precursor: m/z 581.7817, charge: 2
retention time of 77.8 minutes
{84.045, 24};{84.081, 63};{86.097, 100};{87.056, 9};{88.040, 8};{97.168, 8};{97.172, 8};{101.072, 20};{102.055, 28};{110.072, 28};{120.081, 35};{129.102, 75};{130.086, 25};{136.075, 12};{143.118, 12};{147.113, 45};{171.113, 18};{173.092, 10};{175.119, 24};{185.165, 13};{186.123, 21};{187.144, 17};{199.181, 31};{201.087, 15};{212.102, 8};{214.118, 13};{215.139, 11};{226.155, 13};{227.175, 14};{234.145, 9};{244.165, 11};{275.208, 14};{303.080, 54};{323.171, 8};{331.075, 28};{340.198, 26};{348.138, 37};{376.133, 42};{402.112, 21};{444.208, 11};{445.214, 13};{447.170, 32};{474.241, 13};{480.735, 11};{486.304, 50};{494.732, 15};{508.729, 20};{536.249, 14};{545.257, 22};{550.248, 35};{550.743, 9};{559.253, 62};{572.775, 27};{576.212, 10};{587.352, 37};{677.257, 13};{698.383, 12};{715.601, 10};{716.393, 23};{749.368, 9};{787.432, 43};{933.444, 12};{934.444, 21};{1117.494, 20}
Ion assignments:
y1 +K	147.11
y2 +K	275.21
y4 +PN	486.30
y5 +T	587.35
y6 +E	716.39
y7 +A	787.43
b2 +C(nem)F	376.13
b3 +A	447.17
b4 +E	576.21
b5 +T	677.26
b8^2+ +PNK	508.73
y1-18	129.10
y1-17	130.09
y6-18	698.38
a2	348.14
precursor-18^2+	572.78
internal PNK	340.20
imm E-18	84.05
imm K-17	84.08
imm N	87.06
imm E	102.06
imm F	120.08
Putative peptide: C(nem)FAETPNKK
Match confidence: secure, 99%
Molecular formula: C51H79N13O16S
Mass error: +0.0 ppm
Bonds covered: 6 of 8
Organism: Drosophila melanogaster
Neutral mass: 1161.549 Da
Order not fixed by the main ion series: C1-F2, P6-N7

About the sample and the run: The sample was prepared from Drosophila melanogaster. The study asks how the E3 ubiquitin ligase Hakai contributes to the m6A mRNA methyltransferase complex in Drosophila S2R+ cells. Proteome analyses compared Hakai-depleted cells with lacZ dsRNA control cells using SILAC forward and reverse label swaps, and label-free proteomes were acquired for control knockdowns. Peptides were produced with trypsin as the protease. MS instrument: Q Exactive Plus | fragmentation: HCD.